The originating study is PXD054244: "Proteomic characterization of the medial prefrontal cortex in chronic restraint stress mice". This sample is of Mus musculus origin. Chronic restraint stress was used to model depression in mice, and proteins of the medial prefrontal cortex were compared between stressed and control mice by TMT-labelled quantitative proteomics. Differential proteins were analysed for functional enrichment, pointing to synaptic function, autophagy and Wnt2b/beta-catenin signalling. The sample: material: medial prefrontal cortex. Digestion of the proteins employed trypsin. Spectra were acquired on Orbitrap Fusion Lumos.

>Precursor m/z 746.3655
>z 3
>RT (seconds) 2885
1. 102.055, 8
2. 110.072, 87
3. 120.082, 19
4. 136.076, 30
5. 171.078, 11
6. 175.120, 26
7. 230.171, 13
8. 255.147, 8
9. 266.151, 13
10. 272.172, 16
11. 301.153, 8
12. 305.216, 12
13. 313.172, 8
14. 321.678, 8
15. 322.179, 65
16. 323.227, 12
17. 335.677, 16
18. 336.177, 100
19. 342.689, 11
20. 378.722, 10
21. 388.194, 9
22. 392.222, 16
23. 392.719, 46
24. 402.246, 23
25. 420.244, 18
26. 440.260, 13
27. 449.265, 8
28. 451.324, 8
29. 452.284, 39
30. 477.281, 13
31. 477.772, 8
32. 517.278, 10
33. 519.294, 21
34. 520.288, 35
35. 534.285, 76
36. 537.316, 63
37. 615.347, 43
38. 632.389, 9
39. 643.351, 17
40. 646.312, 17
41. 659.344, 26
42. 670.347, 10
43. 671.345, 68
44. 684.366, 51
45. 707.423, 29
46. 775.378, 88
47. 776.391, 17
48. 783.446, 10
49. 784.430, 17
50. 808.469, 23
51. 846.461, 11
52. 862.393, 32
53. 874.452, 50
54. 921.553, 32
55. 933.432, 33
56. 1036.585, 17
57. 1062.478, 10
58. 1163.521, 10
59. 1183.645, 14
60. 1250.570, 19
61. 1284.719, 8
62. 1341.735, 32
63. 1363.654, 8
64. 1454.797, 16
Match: (tmtpro)-FYC(cam)VLSTEASEEDLNR (0.99)
PTMs: a TMTpro tag on the N-terminus and carbamidomethylation on C3
Elemental formula: C90[13C]7H150N22[15N]2O34S
Share of listed intensity explained: 30%
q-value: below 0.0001
Source protein: E3 ubiquitin-protein ligase UBR4 (Ubr4, A2AN08)
Protein positions: 932-947
Observed mass: 2236.075 Da
Residues whose order the peaks leave open: S10-E11, L14-N15
Peak labels: 175.120: y1+, 402.246: y3+, 517.278: y4+, 646.312: y5+, 862.393: y7+, 933.432: y8+, 1062.478: y9+, 1163.521: y10+, 1250.570: y11+, 1363.654: y12+, 452.284: b1+, 615.347: b2+, 775.378: b3+, 874.452: b4+, 102.055: imm. E, 120.082: imm. F, 136.076: imm. Y, 305.216: tag ion
Probably co-isolated: (tmtpro)-DNHLLGTFDLTGIPPAPR, 3+, precursor 746.75. Ions: 272.172: y2+, 440.260: y4+, 534.285: b2+, 537.316: y5+, 671.345: b3+, 707.423: y7+, 784.430: b4+, 808.469: y8+, 921.553: y9+, 1036.585: y10+, 1183.645: y11+, 1454.797: y14+